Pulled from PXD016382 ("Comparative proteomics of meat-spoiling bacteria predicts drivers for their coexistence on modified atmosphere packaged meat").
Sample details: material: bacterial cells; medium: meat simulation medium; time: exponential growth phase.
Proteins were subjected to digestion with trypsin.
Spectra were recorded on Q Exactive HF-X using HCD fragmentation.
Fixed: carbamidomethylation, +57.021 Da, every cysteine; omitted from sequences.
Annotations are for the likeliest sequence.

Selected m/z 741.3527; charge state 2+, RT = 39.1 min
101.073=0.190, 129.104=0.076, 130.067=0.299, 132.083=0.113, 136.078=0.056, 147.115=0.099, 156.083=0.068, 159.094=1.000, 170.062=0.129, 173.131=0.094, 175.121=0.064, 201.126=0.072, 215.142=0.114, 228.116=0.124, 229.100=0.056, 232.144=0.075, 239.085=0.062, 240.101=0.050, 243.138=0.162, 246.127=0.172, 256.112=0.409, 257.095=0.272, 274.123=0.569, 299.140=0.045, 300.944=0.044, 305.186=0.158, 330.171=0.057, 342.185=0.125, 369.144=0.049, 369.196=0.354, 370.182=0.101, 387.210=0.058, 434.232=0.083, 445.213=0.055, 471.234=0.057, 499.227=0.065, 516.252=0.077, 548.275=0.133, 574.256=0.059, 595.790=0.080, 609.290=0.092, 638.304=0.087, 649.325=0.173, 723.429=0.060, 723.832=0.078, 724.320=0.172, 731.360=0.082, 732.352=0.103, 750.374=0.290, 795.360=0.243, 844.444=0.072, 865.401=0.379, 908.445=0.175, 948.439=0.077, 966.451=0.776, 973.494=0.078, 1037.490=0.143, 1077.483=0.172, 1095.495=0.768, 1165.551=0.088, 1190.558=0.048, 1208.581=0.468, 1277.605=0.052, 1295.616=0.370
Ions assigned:
y1-H2O	129.104
y1	147.115
W immonium	159.094
internal-SI-CO	173.131
internal-SI	201.126
internal-IE-CO	215.142
internal-IE	243.138
a2	246.127
b2-H2O	256.112
b2	274.123
y3	305.186
internal-SIE	330.171
b3-H2O	369.196
b3	387.210
y4	434.232
b4	516.252
y5	548.275
y11-H2O 2+	595.790
y6	649.325
p-H2O 2+	732.352
y7	750.374
y8	865.401
y9-H2O	948.439
y9	966.451
y10-H2O	1077.483
y10	1095.495
y11	1208.581
y12-H2O	1277.605
y12	1295.616
Likeliest peptide: WSIETDTTNEGTK
Chance of being right: 99%
Mods: none
Chemical formula: C62H96N16O26
Theoretical neutral mass: 1480.6682 Da
Precursor error: +15.3 ppm
Backbone bonds with an ion: 11 of 12
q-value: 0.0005
Protein: Glucokinase (CKN69_12255, A0A2R8A1F2)
Location: 30-42
Taxon: Carnobacterium divergens
Neutral mass: 1480.691 Da